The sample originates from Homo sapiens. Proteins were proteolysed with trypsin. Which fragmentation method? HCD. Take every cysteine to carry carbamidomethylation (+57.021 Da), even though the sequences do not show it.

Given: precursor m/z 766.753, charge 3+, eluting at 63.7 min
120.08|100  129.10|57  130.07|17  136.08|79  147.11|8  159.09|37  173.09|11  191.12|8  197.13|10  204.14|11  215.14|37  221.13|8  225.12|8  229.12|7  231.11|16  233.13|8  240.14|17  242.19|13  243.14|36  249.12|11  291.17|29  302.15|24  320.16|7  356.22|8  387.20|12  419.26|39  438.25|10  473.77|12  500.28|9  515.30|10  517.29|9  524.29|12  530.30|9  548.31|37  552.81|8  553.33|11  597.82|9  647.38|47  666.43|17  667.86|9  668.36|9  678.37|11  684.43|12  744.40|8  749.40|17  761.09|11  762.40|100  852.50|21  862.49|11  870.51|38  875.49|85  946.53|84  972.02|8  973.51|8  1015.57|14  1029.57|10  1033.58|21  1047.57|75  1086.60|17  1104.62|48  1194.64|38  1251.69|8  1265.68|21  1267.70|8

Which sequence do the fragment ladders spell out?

The neutral mass is 2297.237 Da for the 3+ precursor at m/z 766.753.

In the y series, reading runs from the C-terminus and begins at water plus a proton (19.018):
y1 147.11: +128.09 = K
y2 204.14: +57.03 = G
y3 291.17: +87.03 = S
y4 419.26: +128.09 = K
y5 548.31: +129.05 = E
y6 647.38: +99.07 = V
y7 762.40: +115.02 = D
y8 875.49: +113.09 = L/I
y9 946.53: +71.04 = A
y10 1047.57: +101.04 = T
y11 1194.64: +147.07 = F
y12 1265.68: +71.04 = A
Step from the last y ion to MH+: 1032.56 = a gap, not read here

Stepping through the b ions from the N-terminus, beginning from a proton (1.007):
b2 243.14: +242.13 = a gap (could be E + L/I, or K + N, in either order)
b3 356.22: +113.08 = L/I
b ion 684.43: +328.21 = a gap, not read here
b ion 870.51: +186.08 = W
b ion 1033.58: +163.07 = Y
b ion 1104.62: +71.04 = A
b ion 1251.69: +147.07 = F

Result: [242.13]L[328.21]WYAFTALDVEKSGK, incomplete where a mass is shown. Leu and Ile weigh the same, so both are written L.

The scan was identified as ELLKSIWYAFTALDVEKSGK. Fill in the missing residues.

242.13 = EL (calculated 242.127)
328.21 = KSI (calculated 328.211)
The peptide's calculated mass is 2297.231 Da.

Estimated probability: 0.99
Peak annotations: imm(F) = 120.08; y1-H2O = 129.10; imm(Y) = 136.08; y1 = 147.11; imm(W) = 159.09; int(TA) = 173.09; y2 = 204.14; a2 = 215.14; int(FT-CO) = 221.13; b2-H2O = 225.12; int(LD) = 229.12; int(FT-H2O) = 231.11; int(LK) = 242.19; b2 = 243.14; int(FT) = 249.12; y3 = 291.17; int(AFT-H2O) = 302.15; int(AFT) = 320.16; b3 = 356.22; int(SIW) = 387.20; y4 = 419.26; y8++ = 438.25; y9++ = 473.77; int(KSIW) = 515.30; b8++ = 517.29; y10++ = 524.29; y5-H2O = 530.30; y5 = 548.31; b9++ = 552.81; y11++ = 597.82; y6 = 647.38; b6-H2O = 666.43; b11-H2O++ = 667.86; b11-NH3++ = 668.36; b6 = 684.43; y7-H2O = 744.40; parent-NH3+++ = 761.09; y7 = 762.40; b7-H2O = 852.50; b7 = 870.51; y8 = 875.49; y9 = 946.53; y17++ = 972.02; b8-H2O = 1015.57; y10-H2O = 1029.57; b8 = 1033.58; y10 = 1047.57; b9-H2O = 1086.60; b9 = 1104.62; y11 = 1194.64; b10 = 1251.69; y12 = 1265.68